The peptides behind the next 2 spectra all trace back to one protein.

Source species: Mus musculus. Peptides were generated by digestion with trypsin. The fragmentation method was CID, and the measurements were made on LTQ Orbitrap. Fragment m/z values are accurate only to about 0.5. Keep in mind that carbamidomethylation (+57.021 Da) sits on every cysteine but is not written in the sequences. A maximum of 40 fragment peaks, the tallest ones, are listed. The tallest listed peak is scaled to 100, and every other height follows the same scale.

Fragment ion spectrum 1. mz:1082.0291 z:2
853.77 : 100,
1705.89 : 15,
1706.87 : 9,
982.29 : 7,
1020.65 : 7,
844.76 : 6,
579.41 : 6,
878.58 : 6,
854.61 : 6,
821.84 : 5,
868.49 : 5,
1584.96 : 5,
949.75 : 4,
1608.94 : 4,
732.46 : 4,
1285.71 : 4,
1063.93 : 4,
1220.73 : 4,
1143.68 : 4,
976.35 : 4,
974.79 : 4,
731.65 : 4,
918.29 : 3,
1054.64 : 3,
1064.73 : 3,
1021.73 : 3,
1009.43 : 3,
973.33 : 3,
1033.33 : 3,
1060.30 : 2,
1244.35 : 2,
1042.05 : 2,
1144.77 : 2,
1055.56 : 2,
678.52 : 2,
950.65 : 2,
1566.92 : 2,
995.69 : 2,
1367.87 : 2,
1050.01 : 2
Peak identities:
- y5, 579.41
- y6, 678.52
- y17 2+, 853.77
- y8, 878.58
- y18 2+, 918.29
- y9, 949.75
- y9 isotope, 950.65
- y19 2+, 982.29
- y10, 1020.65
- y10 isotope, 1021.73
- b11, 1143.68
- b11 isotope, 1144.77
- y12, 1220.73
- b13, 1285.71
- y13, 1367.87
- b16-H2O, 1566.92
- b16, 1584.96
- y16, 1608.94
- y17, 1705.89
- y17 isotope, 1706.87
Peptide call: TVQEPPGSM[+15.9949]SIAASLVSEDTK (very high, 99%)

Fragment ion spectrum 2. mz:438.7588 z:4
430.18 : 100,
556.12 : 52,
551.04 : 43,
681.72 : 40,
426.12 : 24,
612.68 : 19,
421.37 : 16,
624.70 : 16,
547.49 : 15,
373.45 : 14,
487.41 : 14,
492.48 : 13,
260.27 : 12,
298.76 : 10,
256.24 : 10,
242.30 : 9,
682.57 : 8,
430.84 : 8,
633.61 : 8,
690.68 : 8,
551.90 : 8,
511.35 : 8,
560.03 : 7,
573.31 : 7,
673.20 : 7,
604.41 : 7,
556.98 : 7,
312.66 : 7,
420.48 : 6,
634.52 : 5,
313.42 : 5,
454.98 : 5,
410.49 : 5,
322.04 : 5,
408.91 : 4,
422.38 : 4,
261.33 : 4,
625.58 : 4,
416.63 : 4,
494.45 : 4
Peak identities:
- y2-H2O, 242.30
- y2, 260.27
- y3, 373.45
- y7 2+, 430.84
- y4, 487.41
- b4-H2O, 511.35
- b9-H2O 2+, 551.04
- y9 2+, 556.12
- b9 2+, 560.03
- y10 2+, 612.68
- b10 2+, 633.61
- b11-H2O 2+, 681.72
- b11 2+, 690.68
Peptide call: ERDQLLHILFNLIK (very high, 98%)

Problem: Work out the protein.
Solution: RAB11-binding protein RELCH (Relch, Q148V7).

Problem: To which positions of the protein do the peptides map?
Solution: ERDQLLHILFNLIK (558-571), TVQEPPGSMSIAASLVSEDTK (1171-1191).

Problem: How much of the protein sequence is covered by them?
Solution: 35 of 1216 residues; coverage 3%.